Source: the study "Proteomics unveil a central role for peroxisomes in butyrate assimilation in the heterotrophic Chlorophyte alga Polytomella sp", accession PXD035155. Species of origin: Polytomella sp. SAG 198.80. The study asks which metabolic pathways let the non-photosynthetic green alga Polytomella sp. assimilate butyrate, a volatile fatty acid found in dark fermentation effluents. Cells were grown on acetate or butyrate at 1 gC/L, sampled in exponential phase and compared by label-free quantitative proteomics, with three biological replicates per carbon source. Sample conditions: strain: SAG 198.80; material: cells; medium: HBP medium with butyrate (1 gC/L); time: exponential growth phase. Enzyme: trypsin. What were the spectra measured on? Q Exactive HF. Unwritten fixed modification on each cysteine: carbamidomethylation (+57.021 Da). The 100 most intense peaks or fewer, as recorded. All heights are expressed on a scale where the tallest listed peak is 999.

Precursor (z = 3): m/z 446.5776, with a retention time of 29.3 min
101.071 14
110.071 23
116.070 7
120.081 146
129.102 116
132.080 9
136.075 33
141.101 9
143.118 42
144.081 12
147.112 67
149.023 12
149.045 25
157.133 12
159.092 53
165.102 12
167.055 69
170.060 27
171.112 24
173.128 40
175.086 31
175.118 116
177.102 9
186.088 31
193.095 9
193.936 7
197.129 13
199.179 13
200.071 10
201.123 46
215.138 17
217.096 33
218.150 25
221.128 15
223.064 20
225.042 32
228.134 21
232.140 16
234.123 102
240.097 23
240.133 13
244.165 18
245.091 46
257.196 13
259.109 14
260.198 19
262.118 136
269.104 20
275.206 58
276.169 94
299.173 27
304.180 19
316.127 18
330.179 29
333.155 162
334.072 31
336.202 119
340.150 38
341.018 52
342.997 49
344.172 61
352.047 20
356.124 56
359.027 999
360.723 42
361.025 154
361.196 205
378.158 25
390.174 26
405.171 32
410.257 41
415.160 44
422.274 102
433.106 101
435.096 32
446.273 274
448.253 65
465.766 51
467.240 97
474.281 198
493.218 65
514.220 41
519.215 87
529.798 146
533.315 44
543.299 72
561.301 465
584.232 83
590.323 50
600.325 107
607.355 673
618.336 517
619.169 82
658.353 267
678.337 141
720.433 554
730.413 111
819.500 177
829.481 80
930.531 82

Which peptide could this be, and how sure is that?
NFQEVLGQFKK 0.99

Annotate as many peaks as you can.
101.071 imm Q, 120.081 imm F, 129.102 y1-H2O, 147.112 y1, 234.123 a2, 245.091 b2-NH3, 257.196 y2-H2O, 262.118 b2, 275.206 y2, 304.180 y5++, 333.155 internal-GQF, 360.723 y6++, 390.174 b3, 410.257 y7++, 422.274 y3, 465.766 y8-H2O++, 519.215 b4, 529.798 y9-H2O++, 533.315 y4-NH3, 590.323 y5-NH3, 607.355 y5, 720.433 y6, 819.500 y7, 930.531 y8-H2O

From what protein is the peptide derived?
PCI domain-containing protein (PPAR00522_LOCUS14020, A0A7S0V359, Polytomella parva), residues 297 to 307.

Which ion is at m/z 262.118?
Peak m/z 262.118 -> b2: the first 2 residues (NF), charge 1+.